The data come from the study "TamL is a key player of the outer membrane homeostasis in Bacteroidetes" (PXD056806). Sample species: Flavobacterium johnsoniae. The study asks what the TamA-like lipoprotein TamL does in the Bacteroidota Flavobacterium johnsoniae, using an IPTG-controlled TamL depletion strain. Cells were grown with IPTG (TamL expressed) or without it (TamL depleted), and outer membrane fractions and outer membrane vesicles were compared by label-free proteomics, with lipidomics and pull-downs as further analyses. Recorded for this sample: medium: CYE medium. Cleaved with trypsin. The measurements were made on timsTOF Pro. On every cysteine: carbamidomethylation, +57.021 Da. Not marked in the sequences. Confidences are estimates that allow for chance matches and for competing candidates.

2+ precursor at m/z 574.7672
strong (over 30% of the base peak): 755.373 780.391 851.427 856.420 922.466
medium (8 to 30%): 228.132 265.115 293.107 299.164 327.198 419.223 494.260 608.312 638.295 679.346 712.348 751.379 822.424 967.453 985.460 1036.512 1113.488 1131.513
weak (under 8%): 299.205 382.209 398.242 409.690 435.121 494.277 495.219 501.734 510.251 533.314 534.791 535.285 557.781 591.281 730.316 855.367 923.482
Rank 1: YETFNPSYK (99%)
PTMs: none | Chemical formula: C54H73N11O17 | Theoretical neutral mass: 1147.5186 Da | Precursor mass error: +1.1 ppm | Explained intensity: 32% | Bonds covered: 4 of 8 | Protein's organism: Flavobacterium johnsoniae | Order not shown by the fragments: F4-N5, P6-K9
Ions assigned: a2 at 265.115 | y4 at 494.260 | y5-NH3 at 591.281 | y6 at 755.373 | y7 at 856.420 | y8-H2O at 967.453 | y8 at 985.460
Likely co-fragmented peptide: INAATM(ox)IGQSK/2 at m/z 575.30, with b2 at 228.132 | y4 at 419.223 | y6 at 679.346 | y7 at 780.391 | y8 at 851.427 | y9 at 922.466 | y10 at 1036.512